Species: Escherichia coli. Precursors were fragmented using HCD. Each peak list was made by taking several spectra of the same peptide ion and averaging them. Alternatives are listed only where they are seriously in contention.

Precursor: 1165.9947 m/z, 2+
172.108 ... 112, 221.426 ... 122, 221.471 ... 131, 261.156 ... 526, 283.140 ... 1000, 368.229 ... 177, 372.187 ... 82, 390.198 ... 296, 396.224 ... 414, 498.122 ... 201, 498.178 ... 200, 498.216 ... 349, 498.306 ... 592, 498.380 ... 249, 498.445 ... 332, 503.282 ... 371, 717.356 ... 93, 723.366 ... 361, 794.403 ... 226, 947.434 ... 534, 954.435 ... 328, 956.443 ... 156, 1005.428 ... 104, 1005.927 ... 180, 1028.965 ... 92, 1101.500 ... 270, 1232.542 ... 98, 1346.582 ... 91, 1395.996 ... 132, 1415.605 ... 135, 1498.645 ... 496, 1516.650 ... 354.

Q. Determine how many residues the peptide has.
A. 21 residues.

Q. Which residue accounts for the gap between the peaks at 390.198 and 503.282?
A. The gap comes to 113.084. The residue that fits is leucine or isoleucine (L/I), residue mass 113.084.

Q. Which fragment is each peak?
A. 261.156 y(3) +GGK, 390.198 y(4) +E, 503.282 y(5) +L, 723.366 y(7) +GY, 794.403 y(8) +A, 954.435 y(9) +C(+57.02), 1101.500 y(10) +F, 1232.542 y(11) +M, 1346.582 y(12) +N, 1005.428 y(18)++, 717.356 b(7), 372.187 y(4)-H2O, 1415.605 y(13)-H3PO4, 1516.650 y(14)-H3PO4, 956.443 y(18)-H3PO4++, 283.140 PGQ internal, 396.224 PGQI internal, 1005.927 y(18)++ isotope

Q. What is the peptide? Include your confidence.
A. SAYPGQITS(+79.97)NMFC(+57.02)AGYLEGGK, 0.90 or SAYPGQIT(+79.97)SNMFC(+57.02)AGYLEGGK, 0.05

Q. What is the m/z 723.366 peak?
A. The peak at m/z 723.366 is the ion y(7), which here means the last 7 residues (GYLEGGK), charge 1+.

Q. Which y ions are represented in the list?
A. y3, y4, y5, y7, y8, y9, y10, y11, y12 and y18.